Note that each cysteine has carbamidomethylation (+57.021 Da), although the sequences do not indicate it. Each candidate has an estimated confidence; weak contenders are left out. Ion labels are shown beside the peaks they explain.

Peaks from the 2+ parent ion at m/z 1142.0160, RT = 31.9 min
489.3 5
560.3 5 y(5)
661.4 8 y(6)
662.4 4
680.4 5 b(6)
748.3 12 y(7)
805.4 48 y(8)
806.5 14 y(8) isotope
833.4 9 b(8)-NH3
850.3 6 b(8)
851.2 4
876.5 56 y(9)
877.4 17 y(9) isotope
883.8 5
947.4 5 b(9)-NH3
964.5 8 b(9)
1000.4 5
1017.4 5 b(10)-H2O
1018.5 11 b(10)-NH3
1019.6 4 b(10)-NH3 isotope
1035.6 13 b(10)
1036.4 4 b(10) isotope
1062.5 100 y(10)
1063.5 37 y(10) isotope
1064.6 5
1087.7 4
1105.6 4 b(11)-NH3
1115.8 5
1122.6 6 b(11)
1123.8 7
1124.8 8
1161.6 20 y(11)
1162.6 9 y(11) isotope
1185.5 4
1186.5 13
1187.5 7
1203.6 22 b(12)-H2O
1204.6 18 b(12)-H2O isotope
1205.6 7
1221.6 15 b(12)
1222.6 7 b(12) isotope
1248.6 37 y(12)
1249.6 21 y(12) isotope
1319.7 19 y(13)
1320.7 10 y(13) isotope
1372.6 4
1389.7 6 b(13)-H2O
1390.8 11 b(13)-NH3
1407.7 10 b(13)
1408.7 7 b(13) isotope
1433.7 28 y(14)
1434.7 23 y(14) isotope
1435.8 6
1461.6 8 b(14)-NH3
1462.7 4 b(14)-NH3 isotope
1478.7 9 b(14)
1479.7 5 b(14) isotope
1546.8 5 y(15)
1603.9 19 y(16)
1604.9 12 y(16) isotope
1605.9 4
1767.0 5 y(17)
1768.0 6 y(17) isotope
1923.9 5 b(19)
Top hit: ANDTDYGLNASVWAGSTAEGQR
Est. probability: 99%
PTMs: none
Calculated mass: 2282.0200 Da
Share of listed intensity explained: 88%
Protein match: Putative succinate-semialdehyde dehydrogenase [NADP(+)] 2 (gabD2, P9WNX7)
Protein positions: 407-428
Stretches of unproven order: A1-D5, A18-E19, G20-R22

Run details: The sample was prepared from Mycobacterium tuberculosis variant bovis BCG. Recorded for this sample: strain: BCG; material: membrane vesicles; extract: SDS-PAGE in-gel tryptic digest. The protein sample was treated with trypsin for digestion. MS/MS acquired on LTQ Orbitrap Velos Pro. MS2 resolution: low (0.5 m/z tolerance).